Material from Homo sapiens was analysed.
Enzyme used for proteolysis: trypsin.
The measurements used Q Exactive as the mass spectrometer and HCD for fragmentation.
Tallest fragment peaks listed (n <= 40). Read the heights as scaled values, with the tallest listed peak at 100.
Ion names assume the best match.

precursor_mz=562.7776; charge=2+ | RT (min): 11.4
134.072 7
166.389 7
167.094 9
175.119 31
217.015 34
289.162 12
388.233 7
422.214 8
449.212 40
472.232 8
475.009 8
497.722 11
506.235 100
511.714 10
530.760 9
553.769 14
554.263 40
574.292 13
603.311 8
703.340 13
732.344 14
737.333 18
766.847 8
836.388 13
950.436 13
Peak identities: none made
First choice: unidentified
Observed mass: 1123.541 Da